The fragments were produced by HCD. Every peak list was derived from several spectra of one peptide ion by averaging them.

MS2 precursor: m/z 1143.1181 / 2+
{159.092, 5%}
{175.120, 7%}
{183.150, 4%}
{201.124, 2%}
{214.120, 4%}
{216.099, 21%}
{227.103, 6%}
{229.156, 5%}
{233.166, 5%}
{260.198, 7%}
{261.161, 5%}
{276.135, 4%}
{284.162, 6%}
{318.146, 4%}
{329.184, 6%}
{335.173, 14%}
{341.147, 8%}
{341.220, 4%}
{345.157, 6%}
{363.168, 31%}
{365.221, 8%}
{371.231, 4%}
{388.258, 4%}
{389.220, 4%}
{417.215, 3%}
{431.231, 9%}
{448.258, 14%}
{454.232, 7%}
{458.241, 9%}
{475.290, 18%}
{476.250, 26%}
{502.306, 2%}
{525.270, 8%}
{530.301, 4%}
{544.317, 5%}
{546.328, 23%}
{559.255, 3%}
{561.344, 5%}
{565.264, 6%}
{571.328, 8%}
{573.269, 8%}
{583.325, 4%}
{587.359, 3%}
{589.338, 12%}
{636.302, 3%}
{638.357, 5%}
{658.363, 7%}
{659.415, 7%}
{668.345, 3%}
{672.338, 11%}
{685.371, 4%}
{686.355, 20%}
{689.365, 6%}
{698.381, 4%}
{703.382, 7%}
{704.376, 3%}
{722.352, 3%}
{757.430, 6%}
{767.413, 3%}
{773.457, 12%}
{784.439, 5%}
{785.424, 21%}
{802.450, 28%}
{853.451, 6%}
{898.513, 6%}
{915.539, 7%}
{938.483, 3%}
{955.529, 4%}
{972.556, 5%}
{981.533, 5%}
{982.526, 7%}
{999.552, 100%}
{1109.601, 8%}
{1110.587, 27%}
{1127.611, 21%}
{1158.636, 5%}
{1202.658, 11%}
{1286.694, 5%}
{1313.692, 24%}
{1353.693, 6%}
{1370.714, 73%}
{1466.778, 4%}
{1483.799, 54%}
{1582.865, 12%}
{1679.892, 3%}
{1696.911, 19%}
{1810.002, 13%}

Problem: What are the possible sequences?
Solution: SGAFILNVLGWQPENIASQLK 0.99

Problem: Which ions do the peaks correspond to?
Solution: 999.552 = y9+ | 1370.714 = y12+ | 1483.799 = y13+ | 363.168 = b4+ | 802.450 = b8+ | 1110.587 = y10-NH3+ | 476.250 = b5+ | 1313.692 = y11+ | 546.328 = y5+ | 1127.611 = y10+ | 216.099 = b3+ | 785.424 = b8-NH3+ | 686.355 = b7-NH3+ | 1696.911 = y15+ | 475.290 = y4+ | 335.173 = a4+ | 448.258 = a5+ | 1810.002 = y16+ | 1582.865 = y14+ | 589.338 = b6+ | 773.457 = y7+ | 458.241 = b5-H2O+ | 571.328 = b6-H2O+ | 525.270 = int. PENIA | 1109.601 = y10-H2O+ | 341.147 = int. PEN | 454.232 = int. PENI | 703.382 = b7+ | 659.415 = y6+ | 982.526 = y9-NH3+ | 915.539 = b9+ | 260.198 = y2+ | 345.157 = b4-H2O+ | 227.103 = int. PE | 1353.693 = y12-NH3+ | 329.184 = int. SQL | 898.513 = b9-NH3+ | 561.344 = a6+ | 159.092 = imm W | 233.166 = int. FI-CO | 981.533 = y9-H2O+ | 261.161 = int. FI | 784.439 = b8-H2O+ | 972.556 = b10+ | 1158.636 = b11+ | 1286.694 = b12+ | 341.220 = int. ILN | 685.371 = b7-H2O+ | 1466.778 = y13-NH3+ | 389.220 = int. GAFI | 955.529 = b10-NH3+ | 276.135 = int. GAF | 388.258 = y3+ | 214.120 = int. NV | 371.231 = y3-NH3+ | 1679.892 = y15-NH3+ | 704.376 = b7+ M+1

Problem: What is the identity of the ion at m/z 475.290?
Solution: m/z 475.290 represents y4+, namely the last 4 residues (SQLK), charge 1+.

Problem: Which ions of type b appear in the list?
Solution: b3, b4, b5, b6, b7, b8, b9, b10, b11 and b12.